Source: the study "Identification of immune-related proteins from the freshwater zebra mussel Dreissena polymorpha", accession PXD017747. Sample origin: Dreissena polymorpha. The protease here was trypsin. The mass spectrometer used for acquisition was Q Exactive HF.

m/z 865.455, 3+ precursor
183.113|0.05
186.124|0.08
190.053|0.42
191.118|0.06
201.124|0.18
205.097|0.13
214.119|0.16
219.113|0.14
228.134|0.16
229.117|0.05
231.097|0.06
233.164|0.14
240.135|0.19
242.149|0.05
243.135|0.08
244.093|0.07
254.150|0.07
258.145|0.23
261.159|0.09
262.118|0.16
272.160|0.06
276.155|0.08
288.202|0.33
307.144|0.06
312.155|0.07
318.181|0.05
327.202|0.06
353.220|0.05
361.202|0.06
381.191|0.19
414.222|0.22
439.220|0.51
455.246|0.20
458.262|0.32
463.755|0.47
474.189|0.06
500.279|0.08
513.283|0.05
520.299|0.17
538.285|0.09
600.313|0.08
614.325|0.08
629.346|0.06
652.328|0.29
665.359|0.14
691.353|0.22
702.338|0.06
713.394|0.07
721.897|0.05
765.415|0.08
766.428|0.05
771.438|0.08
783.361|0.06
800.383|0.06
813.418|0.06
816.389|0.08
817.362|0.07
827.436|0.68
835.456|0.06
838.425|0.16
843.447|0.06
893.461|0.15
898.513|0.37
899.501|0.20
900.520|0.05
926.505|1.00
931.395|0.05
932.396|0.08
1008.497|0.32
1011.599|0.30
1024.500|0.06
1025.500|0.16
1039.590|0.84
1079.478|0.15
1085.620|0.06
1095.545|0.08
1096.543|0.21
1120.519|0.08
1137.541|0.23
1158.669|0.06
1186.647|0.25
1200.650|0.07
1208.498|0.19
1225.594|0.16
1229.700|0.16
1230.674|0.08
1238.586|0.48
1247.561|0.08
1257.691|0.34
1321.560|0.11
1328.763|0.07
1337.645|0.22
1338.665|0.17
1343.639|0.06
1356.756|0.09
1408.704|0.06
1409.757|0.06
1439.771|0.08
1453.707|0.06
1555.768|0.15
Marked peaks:
  276.155 y2 +EK
  439.220 y3 +Y
  538.285 y4 +V
  652.328 y5 +N
  765.415 y6 +L
  893.461 y7 +Q
  1008.497 y8 +D
  1137.541 y9 +E
  1238.586 y10 +T
  1337.645 y11 +V
  1408.704 y12 +A
  1555.768 y13 +F
  513.283 b4
  600.313 b5 +S
  713.394 b6 +I
  827.436 b7 +N
  414.222 b7(2+)
  926.505 b8 +V
  463.755 b8(2+)
  1039.590 b9 +I
  520.299 b9(2+)
  1186.647 b10 +F
  1257.691 b11 +A
  629.346 b11(2+)
  1356.756 b12 +V
  258.145 y2-H2O
  1120.519 y9-NH3
  191.118 b3-H2O(2+)
  455.246 b8-NH3(2+)
  898.513 a8
  1011.599 a9
  1158.669 a10
  1229.700 a11
  1328.763 a12
  183.113 internal-SI-H2O
  186.124 internal-NV-CO
  201.124 internal-SI
  214.119 internal-NV
  219.113 internal-FA
  228.134 internal-IN
  231.097 internal-TE
  233.164 internal-IF-CO
  242.149 internal-QL
  244.093 internal-EN
  254.150 internal-AVT-H2O
  261.159 internal-IF
  272.160 internal-AVT
  318.181 internal-FAV
  327.202 internal-INV
Candidate sequences:
- IRENSINVIFAVTEDQLNVYEK (99%)
Formula: C115H184N30O38
Theoretical neutral mass: 2593.3388 Da
Share of listed intensity explained: 63%
Bonds covered: 17 of 21
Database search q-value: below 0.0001
From protein: Integrin beta (DPMN_036861, A0A9D4MDC5)
Location: 193-214
Protein's organism: Dreissena polymorpha
Measured neutral mass: 2593.343 Da
Order not shown by the fragments: I1-N4, E21-K22